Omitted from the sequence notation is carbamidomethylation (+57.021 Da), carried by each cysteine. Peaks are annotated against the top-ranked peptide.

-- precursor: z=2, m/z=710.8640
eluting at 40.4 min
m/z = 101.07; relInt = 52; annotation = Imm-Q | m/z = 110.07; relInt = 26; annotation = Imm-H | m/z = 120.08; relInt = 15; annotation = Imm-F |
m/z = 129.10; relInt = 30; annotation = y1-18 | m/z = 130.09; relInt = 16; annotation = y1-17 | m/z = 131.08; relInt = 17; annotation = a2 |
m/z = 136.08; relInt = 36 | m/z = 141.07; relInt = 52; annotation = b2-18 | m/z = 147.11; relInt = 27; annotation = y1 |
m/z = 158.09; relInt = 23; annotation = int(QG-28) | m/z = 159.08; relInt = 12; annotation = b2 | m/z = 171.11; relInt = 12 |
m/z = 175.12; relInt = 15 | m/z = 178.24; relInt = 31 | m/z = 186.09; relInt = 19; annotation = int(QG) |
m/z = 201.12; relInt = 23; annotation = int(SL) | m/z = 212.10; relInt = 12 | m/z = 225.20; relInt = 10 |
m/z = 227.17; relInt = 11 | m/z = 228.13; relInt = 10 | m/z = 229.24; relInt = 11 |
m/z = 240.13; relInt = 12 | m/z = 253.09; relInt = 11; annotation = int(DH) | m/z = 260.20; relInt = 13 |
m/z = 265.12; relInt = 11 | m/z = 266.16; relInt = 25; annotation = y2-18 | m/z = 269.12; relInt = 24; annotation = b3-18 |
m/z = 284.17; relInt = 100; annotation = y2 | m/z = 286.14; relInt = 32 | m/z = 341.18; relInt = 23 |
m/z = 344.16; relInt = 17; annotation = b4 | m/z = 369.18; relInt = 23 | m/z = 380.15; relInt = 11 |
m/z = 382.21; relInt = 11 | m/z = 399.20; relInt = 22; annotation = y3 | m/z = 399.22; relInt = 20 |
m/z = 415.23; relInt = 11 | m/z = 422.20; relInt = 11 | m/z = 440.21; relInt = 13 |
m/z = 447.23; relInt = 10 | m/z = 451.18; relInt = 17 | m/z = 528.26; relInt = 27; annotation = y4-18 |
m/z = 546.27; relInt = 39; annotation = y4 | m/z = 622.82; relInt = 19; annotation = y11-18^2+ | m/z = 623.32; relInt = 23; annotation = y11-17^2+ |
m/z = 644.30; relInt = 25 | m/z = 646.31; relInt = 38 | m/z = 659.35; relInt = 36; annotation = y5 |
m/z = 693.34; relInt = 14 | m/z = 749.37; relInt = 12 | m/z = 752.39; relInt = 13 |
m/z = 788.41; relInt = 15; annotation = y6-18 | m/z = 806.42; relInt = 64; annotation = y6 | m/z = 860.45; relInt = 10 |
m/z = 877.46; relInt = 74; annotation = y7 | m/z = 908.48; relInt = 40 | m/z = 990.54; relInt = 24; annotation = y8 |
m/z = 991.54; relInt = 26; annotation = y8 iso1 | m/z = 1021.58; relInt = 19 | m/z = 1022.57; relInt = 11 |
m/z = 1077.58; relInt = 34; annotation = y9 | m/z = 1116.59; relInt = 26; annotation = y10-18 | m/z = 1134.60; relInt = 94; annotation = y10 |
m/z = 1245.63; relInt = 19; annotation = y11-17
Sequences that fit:
1. GTQGSLAFLFDHK	0.99
Modified residues: none | Calculated monoisotopic mass: 1419.7147 Da | Precursor mass error: -0.9 ppm | Intensity explained: 65% | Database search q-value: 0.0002 | Precursor neutral mass: 1419.713 Da | Specificity: one end was not made by the enzyme | Residues whose order the peaks leave open: G1-T2

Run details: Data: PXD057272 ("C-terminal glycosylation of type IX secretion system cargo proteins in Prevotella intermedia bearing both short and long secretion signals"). The origin of the sample is Prevotella intermedia ATCC 25611 = DSM 20706. The sample: strain: ATCC 25611; medium: brain-heart infusion and tryptic soy broth with hemin, vitamin K and cysteine; time: 24 h growth. enzyme=trypsin. Measurements were performed with Orbitrap Fusion Lumos as the instrument.